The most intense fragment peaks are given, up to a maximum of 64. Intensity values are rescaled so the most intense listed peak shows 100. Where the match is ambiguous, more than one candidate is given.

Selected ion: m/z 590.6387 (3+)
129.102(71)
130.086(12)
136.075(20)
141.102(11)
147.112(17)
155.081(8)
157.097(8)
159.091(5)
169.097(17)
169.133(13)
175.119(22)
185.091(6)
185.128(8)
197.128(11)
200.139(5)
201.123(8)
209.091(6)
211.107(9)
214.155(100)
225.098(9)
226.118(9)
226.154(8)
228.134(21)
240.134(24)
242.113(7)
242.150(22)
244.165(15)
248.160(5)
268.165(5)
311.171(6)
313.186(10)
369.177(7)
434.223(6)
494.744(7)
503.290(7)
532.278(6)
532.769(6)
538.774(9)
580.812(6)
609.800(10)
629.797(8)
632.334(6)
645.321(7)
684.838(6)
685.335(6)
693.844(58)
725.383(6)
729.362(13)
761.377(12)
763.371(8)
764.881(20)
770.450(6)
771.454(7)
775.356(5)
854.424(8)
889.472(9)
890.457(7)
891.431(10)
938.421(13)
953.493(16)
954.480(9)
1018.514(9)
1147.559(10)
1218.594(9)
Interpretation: (cam)-ALAAPAAEEKEEAREK (65%)
Observed mass: 1768.894 Da
Fragment matches:
- 214.16: a2
- 129.10: y1-H2O
- 693.84: y12(2+)
- 240.13: int AAP
- 242.15: b2
- 764.88: y14(2+)
- 169.10: int AP
- 147.11: y1
- 729.36: y13(2+)
- 761.38: y6
- 130.09: y1-NH3
- 141.10: int AP-CO
- 313.19: b3
- 609.80: y10(2+)
- 1147.56: y9
- 1218.59: y10
- 1018.51: y8
- 889.47: y7
- 185.13: int LA
- 645.32: y11(2+)
- 369.18: int PAAE
- 503.29: y4
- 632.33: y5
- 685.34: y12-NH3(2+)
- 311.17: int AAPA
- 684.84: y12-H2O(2+)

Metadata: The sample under study is from Homo sapiens. Sample conditions: strain: VM-CUB-1; material: cultured cells; genotype: empty vector control; health: urothelial carcinoma; medium: DMEM GlutaMAX with 10% fetal calf serum. Proteins were subjected to digestion with trypsin. MS instrument: Q Exactive | fragmentation: HCD.